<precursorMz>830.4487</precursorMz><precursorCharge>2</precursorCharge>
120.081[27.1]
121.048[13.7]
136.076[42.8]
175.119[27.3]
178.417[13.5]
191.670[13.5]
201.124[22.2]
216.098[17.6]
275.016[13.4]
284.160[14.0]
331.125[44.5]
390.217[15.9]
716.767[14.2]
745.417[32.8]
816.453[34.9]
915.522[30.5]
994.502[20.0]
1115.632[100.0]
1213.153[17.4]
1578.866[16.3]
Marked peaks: y1 at 175.119, y7 at 745.417, y8 at 816.453, y9 at 915.522, y11 at 1115.632, b2 at 216.098, b3 at 331.125, LS internal at 201.124
First choice: SQDTLSLVAALLSADR (prob. 90%)
Formula: C70H122N20O26
Calculated mass: 1658.8839 Da
Matched intensity: 58%
Bond coverage: 7 of 15
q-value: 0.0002
Observed mass: 1658.883 Da

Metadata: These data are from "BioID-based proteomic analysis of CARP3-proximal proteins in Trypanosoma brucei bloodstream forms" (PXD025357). The sample under study is from Trypanosoma brucei. Recorded for this sample: material: cells; time: bloodstream form. Enzymatic digestion was performed using trypsin. Acquired on Q Exactive. Where isotope peaks gave a fragment's charge, it was converted to its singly charged m/z.